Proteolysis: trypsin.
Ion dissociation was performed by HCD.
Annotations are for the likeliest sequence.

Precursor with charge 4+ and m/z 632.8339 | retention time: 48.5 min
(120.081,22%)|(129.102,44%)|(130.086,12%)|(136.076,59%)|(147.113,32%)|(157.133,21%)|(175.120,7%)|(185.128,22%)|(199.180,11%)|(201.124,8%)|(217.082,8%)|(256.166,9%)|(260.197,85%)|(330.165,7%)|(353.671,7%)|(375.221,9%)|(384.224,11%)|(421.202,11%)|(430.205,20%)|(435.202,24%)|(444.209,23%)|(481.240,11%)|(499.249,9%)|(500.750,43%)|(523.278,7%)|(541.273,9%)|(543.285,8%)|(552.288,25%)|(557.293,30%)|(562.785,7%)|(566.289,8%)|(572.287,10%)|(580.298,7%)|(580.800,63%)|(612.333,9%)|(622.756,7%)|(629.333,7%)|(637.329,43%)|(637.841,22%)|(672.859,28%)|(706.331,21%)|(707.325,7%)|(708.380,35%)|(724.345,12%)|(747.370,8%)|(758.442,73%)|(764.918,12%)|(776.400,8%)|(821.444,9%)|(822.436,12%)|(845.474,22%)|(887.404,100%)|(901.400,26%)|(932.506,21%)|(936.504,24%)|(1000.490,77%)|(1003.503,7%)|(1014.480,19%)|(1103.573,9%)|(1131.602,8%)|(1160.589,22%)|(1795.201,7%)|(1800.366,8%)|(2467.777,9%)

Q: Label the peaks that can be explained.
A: 147.113 (y1), 260.197 (y2), 375.221 (y3), 758.442 (y7), 845.474 (y8), 932.506 (y9), 1103.573 (y11), 552.288 (y11^2+), 1160.589 (y12), 580.800 (y12^2+), 672.859 (y14^2+), 708.380 (y15^2+), 764.918 (y16^2+), 724.345 (b6), 887.404 (b7), 444.209 (b7^2+), 1000.490 (b8), 500.750 (b8^2+), 557.293 (b9^2+), 129.102 (y1-H2O), 130.086 (y1-NH3), 543.285 (y11-H2O^2+), 572.287 (y12-NH3^2+), 706.331 (b6-H2O), 707.325 (b6-NH3), 353.671 (b6-H2O^2+), 435.202 (b7-H2O^2+), 157.133 (internal-LA-CO), 185.128 (internal-LA), 256.166 (internal-LAA), 384.224 (internal-PSAK), 499.249 (internal-PSAKD), 612.333 (internal-PSAKDI), 136.076 (immonium Y)

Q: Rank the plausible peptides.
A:
* M[+15.9949]RYVASYLLAALGGNSSPSAKDIK: 0.99

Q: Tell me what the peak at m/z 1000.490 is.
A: The m/z 1000.490 peak is b8, meaning the first 8 residues (MRYVASYL), charge 1+.

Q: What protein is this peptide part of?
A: Large ribosomal subunit protein P2 (RPLP2, P05387), residues 1 to 24.

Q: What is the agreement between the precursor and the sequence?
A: The calculated value is m/z 632.8349, and the resulting error is -1.6 ppm.